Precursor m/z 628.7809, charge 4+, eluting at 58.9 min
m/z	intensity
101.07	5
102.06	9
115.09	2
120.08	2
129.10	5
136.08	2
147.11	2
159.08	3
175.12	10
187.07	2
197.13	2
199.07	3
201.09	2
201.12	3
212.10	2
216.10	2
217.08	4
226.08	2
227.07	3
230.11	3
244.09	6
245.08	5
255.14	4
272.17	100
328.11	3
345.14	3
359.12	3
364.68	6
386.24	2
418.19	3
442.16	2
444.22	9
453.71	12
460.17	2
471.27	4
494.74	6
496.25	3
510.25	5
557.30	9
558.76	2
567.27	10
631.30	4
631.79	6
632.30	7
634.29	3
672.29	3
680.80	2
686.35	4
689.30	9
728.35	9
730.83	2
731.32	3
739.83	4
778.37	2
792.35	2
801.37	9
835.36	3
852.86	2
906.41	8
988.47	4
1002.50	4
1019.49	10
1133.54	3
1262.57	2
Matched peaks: y1 +R (175.12), y2 +P (272.17), y4 +GD (444.22), y5 +L (557.30), y6 +E (686.35), y7 +D (801.37), b2 +[+57.0215]-DA (244.09), b14²⁺ (792.35), y2-NH3 (255.14), y15-NH3²⁺ (835.36), b2-H2O (226.08), a2 (216.10), int. DT-H2O (199.07), int. TQ-H2O (212.10), int. DT (217.08), int. ED-H2O (227.07), int. TQ (230.11), int. ED (245.08), int. DTQ (345.14), int. NED (359.12), int. NEDT (460.17), Q immonium (101.07), E immonium (102.06)
ID: [+57.0215]-DAQMVHSNALNEDTQDELGDPR
Probability correct: 0.25
Next best: D[+57.0215]AQMVHSNALNEDTQDELGDPR (0.05); something unlisted (0.70)
Observed mass: 2511.094 Da

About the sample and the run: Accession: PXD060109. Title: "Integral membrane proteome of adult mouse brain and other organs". Species of origin: Mus musculus. Experimental condition: genotype: wild type; material: kidney; extract: integral membrane fraction (carbonate-extracted); time: adult. The protein sample was treated with trypsin for digestion.